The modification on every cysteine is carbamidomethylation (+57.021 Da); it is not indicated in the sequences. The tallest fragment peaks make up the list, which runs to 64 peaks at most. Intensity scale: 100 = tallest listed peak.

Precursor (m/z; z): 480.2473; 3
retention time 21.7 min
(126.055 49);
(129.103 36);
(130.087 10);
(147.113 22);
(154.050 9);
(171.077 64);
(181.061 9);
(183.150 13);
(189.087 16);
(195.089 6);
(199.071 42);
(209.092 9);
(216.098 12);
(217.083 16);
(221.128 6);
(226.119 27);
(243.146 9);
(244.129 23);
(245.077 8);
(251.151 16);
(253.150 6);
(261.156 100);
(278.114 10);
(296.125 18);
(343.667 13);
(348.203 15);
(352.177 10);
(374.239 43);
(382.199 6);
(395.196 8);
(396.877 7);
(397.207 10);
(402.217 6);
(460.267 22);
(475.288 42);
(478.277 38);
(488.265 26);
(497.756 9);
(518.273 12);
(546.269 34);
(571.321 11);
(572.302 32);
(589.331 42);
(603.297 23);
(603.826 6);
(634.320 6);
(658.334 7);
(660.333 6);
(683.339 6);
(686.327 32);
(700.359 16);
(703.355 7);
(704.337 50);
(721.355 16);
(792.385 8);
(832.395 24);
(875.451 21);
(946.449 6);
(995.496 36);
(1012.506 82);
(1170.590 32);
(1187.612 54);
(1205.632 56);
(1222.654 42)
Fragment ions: 147.113 [y1+ +K]; 261.156 [y2+ +N]; 374.239 [y3+ +I]; 475.288 [y4+ +T]; 589.331 [y5+ +N]; 875.451 [y8+ +GTQ]; 1222.654 [y11+ +PLH]; 217.083 [b2+ +ES]; 129.103 [y1-H2O+]; 130.087 [y1-NH3+]; 243.146 [y2-H2O+]; 244.129 [y2-NH3+]; 571.321 [y5-H2O+]; 572.302 [y5-NH3+]; 700.359 [y6-NH3+]; 995.496 [y9-NH3+]; 497.756 [y9-H2O++]; 1205.632 [y11-NH3+]; 199.071 [b2-H2O+]; 296.125 [b3-H2O+]; 546.269 [b5-H2O+]; 704.337 [b7-H2O+]; 832.395 [b8-H2O+]; 189.087 [a2+]; 195.089 [int. HG]; 216.098 [int. NT]; 251.151 [int. LH]; 348.203 [int. PLH]
Top hit: ESPLHGTQNTINK (confidence 99%)
Mods: none
Molecular formula: C60H99N19O22
Theoretical neutral mass: 1437.7212 Da
Error: -0.8 ppm
Explained intensity: 55%
Protein: Avidin (AVD, P02701)
Protein positions: 70-82
Species: Gallus gallus
Measured neutral mass: 1437.720 Da
Residues whose order the peaks leave open: E1-S2, P3-H5, G6-Q8

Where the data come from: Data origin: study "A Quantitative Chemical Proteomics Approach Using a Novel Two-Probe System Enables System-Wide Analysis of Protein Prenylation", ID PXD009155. Species in the dataset: Homo sapiens and Mus musculus. Cells labelled with YnF/YnGG; lysates clicked to AzRB capture reagent, NeutrAvidin enrichment, on-bead reduction, alkylation and trypsin digestion, stage-tip cleanup; whole proteome by chloroform-methanol precipitation and in-solution digestion; LC-MS/MS on Q Exactive. Protein digestion was performed with trypsin. These spectra were measured on Q Exactive.